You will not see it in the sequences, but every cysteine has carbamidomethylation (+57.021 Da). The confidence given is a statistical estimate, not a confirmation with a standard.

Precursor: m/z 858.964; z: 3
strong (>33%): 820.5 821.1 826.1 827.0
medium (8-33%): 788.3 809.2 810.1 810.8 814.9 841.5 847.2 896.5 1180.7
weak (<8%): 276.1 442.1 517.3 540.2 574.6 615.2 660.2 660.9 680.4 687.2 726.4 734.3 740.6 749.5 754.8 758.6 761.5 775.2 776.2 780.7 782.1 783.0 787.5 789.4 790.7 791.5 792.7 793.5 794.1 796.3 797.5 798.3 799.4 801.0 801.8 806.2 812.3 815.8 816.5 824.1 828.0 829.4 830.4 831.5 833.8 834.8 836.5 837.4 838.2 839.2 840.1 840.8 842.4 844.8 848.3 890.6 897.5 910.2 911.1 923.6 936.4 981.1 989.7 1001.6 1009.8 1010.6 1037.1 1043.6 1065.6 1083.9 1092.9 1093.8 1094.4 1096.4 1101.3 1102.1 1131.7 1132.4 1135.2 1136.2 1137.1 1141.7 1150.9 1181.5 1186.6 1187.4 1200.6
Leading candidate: QSPDEFCHSDFEDAS[Phospho]QGS[Phospho]DTR
Certainty: 60%
Close rivals: QSPDEFCHS[Phospho]DFEDASQGS[Phospho]DTR (confidence 25%); QS[Phospho]PDEFCHSDFEDASQGS[Phospho]DTR (confidence 10%)
The fragments leave the site open.
Source protein: BTB/POZ domain-containing protein KCTD16 (Kctd16, Q5DTY9)
Position in protein: 129-149
Precursor neutral mass: 2573.870 Da
Peaks accounted for for the first candidate:
parent-H3PO4³⁺: 826.1
b7-NH3 or y14-H2O²⁺: 847.2
y19²⁺: 1180.7
y7-H3PO4: 812.3
y5: 615.2
y5-H3PO4: 517.3
y9: 1096.4
y2: 276.1

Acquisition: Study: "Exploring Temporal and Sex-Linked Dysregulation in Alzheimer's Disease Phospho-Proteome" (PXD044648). organism=Mus musculus. The sample: material: hippocampus; time: 9 months of age; extract: TiO2-enriched phosphopeptides. Protease used: trypsin. Fragmentation: CID; instrument: LTQ Orbitrap Elite. Fragment m/z values are accurate only to about 0.5.